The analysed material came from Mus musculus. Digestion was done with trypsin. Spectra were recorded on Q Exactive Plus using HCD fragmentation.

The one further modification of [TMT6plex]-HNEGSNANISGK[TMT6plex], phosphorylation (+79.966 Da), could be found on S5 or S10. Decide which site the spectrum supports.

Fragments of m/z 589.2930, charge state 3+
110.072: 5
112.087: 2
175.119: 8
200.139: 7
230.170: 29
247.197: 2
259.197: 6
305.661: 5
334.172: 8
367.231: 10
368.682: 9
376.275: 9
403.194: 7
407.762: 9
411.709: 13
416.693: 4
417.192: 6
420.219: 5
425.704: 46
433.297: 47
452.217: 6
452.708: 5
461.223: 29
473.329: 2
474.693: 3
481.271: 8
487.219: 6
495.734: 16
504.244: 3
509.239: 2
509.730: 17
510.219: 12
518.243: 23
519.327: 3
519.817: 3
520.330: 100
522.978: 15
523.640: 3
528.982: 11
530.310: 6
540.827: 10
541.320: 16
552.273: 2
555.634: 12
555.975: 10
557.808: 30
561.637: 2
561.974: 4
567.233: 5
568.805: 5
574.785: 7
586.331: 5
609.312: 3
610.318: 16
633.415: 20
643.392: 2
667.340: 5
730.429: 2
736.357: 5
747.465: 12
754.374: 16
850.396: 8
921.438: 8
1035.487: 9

Result: site S5, [TMT6plex]-HNEGS[Phospho]NANISGK[TMT6plex]. A fit to b7++ at 510.219, y3 at 520.330 and y4 at 633.415 is obtained with S5 and not with S10.

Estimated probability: 99%
Fragment matches:
110.072	immonium H
230.170	tag ion
305.661	b3++
334.172	b4++
367.231	b1
368.682	b5-H3PO4++
376.275	y1
425.704	b6-H3PO4++
433.297	y2
461.223	b7-H3PO4++
474.693	b6++
481.271	b2
510.219	b7++
518.243	b8-H3PO4++
520.330	y3
567.233	b8++
574.785	b9-H3PO4++
610.318	b3
633.415	y4
667.340	b4
730.429	y5-NH3
736.357	b5-H3PO4
747.465	y5
850.396	b6-H3PO4
921.438	b7-H3PO4
1035.487	b8-H3PO4